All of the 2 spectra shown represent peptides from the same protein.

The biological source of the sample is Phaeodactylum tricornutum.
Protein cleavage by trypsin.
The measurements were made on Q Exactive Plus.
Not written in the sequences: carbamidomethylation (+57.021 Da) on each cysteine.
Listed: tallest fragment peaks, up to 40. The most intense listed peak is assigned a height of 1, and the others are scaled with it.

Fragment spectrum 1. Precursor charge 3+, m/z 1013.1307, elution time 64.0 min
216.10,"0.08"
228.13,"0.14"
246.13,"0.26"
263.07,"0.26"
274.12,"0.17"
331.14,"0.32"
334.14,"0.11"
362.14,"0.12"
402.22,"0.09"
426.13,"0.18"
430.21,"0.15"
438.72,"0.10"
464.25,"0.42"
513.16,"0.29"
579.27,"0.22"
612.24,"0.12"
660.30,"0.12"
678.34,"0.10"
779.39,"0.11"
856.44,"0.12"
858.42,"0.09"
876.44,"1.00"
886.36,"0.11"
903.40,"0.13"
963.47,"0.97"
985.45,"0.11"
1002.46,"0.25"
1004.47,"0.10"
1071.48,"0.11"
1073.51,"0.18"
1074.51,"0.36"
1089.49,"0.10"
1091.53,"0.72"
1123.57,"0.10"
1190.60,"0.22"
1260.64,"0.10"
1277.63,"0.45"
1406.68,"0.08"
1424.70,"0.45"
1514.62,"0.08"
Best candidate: CLGVTENEVSYM(+15.99)DVFSVQSPTVDSTTR (near certain)
Identified fragments: y8 at 876.44, y9 at 963.47, y10 at 1091.53, y13 at 1424.70, y12 at 1277.63, y4 at 464.25, y10-NH3 at 1074.51, b3 at 331.14, int(SYM(+15.99)D) at 513.16, int(M(+15.99)D) at 263.07, a2 at 246.13, b9 at 1002.46, y5 at 579.27, y11 at 1190.60, int(YM(+15.99)D) at 426.13, y10-H2O at 1073.51, b2 at 274.12, b4 at 430.21, int(VQ) at 228.13, b8 at 903.40, int(M(+15.99)DV) at 362.14, b6 at 660.30, b10-H2O at 1071.48, b8-NH3 at 886.36, y7 at 779.39, y6 at 678.34, y8++ at 438.72, b10 at 1089.49, y8-H2O at 858.42, a4 at 402.22, y13-H2O at 1406.68, b13 at 1514.62, int(QS) at 216.10

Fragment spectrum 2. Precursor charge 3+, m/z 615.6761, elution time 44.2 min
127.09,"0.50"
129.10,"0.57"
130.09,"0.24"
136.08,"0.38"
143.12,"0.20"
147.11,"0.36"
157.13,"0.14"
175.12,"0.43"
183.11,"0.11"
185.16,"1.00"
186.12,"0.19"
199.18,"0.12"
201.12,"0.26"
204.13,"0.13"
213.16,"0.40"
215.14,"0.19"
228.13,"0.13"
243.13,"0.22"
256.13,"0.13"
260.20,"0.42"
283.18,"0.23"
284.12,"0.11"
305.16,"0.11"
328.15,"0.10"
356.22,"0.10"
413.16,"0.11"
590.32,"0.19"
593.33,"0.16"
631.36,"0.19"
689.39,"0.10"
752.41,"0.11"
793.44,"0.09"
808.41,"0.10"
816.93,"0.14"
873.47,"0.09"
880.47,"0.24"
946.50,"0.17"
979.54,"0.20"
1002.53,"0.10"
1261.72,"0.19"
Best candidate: VLEAGNPGKVSTVAFDIK (near certain)
Identified fragments: a2 at 185.16, y1-H2O at 129.10, y2 at 260.20, b2 at 213.16, y1 at 147.11, int(TV) at 201.12, y1-NH3 at 130.09, y8 at 880.47, int(PGK) at 283.18, int(LE) at 243.13, y9 at 979.54, y12 at 1261.72, int(LE-CO) at 215.14, y12++ at 631.36, int(GK) at 186.12, y5 at 593.33, y16++ at 816.93, y15++ at 752.41, int(TV-H2O) at 183.11, y16-NH3++ at 808.41, y17++ at 873.47, y7 at 793.44

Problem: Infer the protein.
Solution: Iron starvation induced protein (ISIP1, B7GA90).

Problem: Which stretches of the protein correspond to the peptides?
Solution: CLGVTENEVSYMDVFSVQSPTVDSTTR (142-168), VLEAGNPGKVSTVAFDIK (342-359).

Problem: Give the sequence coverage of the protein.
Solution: Coverage = 45/569 residues = 8%.